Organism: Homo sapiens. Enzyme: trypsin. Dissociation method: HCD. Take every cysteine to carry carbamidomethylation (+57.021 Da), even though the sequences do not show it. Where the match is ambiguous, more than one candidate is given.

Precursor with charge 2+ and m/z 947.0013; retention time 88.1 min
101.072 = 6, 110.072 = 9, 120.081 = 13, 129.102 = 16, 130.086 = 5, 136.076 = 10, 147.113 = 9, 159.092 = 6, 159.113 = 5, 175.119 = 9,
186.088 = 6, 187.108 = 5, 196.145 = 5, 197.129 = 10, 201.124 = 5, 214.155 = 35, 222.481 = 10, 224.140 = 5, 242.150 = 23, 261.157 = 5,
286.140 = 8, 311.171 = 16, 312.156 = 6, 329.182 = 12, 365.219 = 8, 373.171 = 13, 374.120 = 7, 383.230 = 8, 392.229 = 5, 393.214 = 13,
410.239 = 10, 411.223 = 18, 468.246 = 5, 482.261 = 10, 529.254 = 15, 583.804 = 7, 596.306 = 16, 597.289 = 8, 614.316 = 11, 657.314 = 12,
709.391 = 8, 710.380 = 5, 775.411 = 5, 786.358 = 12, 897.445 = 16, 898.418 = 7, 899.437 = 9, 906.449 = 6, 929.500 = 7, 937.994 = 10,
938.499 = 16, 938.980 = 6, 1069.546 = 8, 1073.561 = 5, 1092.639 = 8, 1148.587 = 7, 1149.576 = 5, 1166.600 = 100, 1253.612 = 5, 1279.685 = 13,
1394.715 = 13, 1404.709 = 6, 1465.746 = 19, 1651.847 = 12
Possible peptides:
  QISVADLPGLIEGAHMNK 99%
Modifications: none
Elemental formula: C82H137N23O26S
Theoretical neutral mass: 1891.9826 Da
Intensity explained: 74%
Source protein: GTP-binding protein 10 (GTPBP10, A4D1E9)
Protein's organism: Homo sapiens
Precursor neutral mass: 1891.988 Da
Stretches of unproven order: Q1-I2, G9-L10, G13-A14, H15-M16
Marked peaks: 101.072 = a1+; 110.072 = Imm-H; 129.102 = y1-H2O+; 130.086 = y1-NH3+; 147.113 = y1+; 159.113 = internal SV-CO; 187.108 = internal SV; 201.124 = internal IS; 214.155 = a2+; 224.140 = b2-H2O+; 242.150 = b2+; 261.157 = y2+; 286.140 = internal VAD; 311.171 = b3-H2O+; 312.156 = b3-NH3+; 329.182 = b3+; 373.171 = internal SVAD; 410.239 = b4-H2O+; 411.223 = b4-NH3+; 482.261 = b5-NH3+; 529.254 = y4+; 583.804 = y11++; 596.306 = b6-H2O+; 597.289 = b6-NH3+; 614.316 = b6+; 657.314 = y6+; 709.391 = b7-H2O+; 710.380 = b7-NH3+; 786.358 = y7+; 899.437 = y8+; 937.994 = precursor-H2O++; 938.499 = precursor-H2O++ 13C; 1069.546 = y10+; 1148.587 = y11-H2O+; 1149.576 = y11-NH3+; 1166.600 = y11+; 1279.685 = y12+; 1394.715 = y13+; 1465.746 = y14+; 1651.847 = y16+